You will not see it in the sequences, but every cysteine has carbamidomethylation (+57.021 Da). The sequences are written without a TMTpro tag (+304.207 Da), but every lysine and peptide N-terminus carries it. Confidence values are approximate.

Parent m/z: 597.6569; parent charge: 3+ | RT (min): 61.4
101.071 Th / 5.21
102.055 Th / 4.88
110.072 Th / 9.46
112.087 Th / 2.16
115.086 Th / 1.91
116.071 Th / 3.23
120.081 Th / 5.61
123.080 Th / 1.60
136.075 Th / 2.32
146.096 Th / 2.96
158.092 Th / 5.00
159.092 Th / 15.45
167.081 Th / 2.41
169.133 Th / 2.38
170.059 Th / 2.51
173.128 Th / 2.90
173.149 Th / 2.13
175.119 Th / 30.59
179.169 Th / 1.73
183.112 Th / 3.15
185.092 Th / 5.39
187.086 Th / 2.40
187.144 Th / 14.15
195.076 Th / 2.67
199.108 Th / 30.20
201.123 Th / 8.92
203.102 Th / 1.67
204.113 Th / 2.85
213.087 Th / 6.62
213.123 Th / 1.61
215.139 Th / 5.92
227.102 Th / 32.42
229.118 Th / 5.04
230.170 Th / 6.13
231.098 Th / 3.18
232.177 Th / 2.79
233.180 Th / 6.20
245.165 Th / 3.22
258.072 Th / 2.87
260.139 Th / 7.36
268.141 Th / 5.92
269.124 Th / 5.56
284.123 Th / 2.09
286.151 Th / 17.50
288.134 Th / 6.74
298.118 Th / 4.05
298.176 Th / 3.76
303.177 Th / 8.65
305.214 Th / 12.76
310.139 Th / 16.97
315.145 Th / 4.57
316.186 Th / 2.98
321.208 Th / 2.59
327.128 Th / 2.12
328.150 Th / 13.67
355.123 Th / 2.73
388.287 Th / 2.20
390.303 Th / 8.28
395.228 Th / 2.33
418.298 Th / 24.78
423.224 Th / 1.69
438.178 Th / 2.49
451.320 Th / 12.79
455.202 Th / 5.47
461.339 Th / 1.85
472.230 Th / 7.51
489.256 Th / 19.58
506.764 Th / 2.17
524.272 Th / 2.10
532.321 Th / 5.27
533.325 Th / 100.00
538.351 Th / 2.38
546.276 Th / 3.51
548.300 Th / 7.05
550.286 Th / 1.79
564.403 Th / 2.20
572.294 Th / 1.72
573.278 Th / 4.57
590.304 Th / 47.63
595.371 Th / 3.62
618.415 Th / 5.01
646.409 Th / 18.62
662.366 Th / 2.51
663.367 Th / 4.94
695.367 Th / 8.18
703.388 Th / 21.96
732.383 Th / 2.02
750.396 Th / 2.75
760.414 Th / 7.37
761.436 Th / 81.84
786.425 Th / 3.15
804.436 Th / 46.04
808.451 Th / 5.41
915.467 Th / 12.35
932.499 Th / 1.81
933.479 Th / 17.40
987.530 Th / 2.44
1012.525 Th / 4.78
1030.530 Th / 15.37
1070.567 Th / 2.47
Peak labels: {"b2": 533.325, "b4": 761.436, "y4": 590.304, "y6": 804.436, "int(PE)": 227.102, "y1": 175.119, "int(PE-CO)": 199.108, "b1": 418.298, "y5": 703.388, "y3": 489.256, "b3": 646.409, "y2-NH3": 286.151, "y7": 933.479, "int(PET-H2O)": 310.139, "imm. W": 159.092, "y8": 1030.530, "int(TI-CO)": 187.144, "int(PET)": 328.150, "intact tag": 305.214, "y7-H2O": 915.467, "int(DI-CO)": 201.123, "y2": 303.177, "a1": 390.303, "y3-NH3": 472.230, "int(TW-CO)": 260.139, "int(TW)": 288.134, "int(DP)": 213.087, "int(TI)": 215.139, "int(DP-CO)": 185.092, "imm. Q": 101.071, "int(DI)": 229.118, "a3": 618.415, "y1-NH3": 158.092, "imm. E": 102.055, "y8-H2O": 1012.525, "int(WQ)": 315.145, "y9++": 573.278, "int(TIT-H2O)": 298.176, "int(ET)": 231.098, "y6-H2O": 786.425, "int(TIT)": 316.186, "b7-H2O": 1070.567, "b6": 987.530, "y8-H2O++": 506.764, "imm. R-NH3": 112.087, "y4-H2O": 572.294, "int(ET-CO)": 203.102}
Plausible peptides:
- LDIDPETITWQR (confidence 0.99)
Modifications: only the fixed ones; Chemical formula: C74[13C]7H128N18[15N]2O25; Cleavages seen: 11 of 11; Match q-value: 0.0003; From protein: C-1-tetrahydrofolate synthase, cytoplasmic (MTHFD1, P11586); Residues: 521-532

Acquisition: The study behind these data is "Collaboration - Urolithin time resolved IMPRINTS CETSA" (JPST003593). The sample was taken from Homo sapiens. Enzyme: trypsin. Recorded with HCD fragmentation (instrument: Q Exactive).